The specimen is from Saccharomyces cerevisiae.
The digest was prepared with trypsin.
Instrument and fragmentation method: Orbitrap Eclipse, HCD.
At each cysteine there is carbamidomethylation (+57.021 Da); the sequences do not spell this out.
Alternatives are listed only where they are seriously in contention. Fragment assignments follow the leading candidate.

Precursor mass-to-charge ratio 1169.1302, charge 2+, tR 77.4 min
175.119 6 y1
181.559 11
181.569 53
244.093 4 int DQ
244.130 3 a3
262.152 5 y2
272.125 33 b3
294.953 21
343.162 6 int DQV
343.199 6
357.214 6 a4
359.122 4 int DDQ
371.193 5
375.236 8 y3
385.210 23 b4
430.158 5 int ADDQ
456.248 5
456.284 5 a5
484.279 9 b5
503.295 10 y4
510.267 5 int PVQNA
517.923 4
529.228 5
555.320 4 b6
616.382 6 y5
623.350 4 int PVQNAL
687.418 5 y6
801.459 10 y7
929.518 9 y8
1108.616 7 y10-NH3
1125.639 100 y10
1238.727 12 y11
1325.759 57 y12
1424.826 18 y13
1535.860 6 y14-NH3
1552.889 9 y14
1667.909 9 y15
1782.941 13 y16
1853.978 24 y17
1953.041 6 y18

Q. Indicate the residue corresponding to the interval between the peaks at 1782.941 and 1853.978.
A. Spacing 71.037 -> alanine (A), residue mass 71.037.

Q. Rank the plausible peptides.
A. GDVIVADDQVSLPVQNALQLSR
Conf.: near certain

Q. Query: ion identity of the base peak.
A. m/z 1125.639 represents y10, namely the last 10 residues (PVQNALQLSR), charge 1+.

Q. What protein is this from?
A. Serine palmitoyltransferase 1 (LCB1, P25045), residues 229 to 250.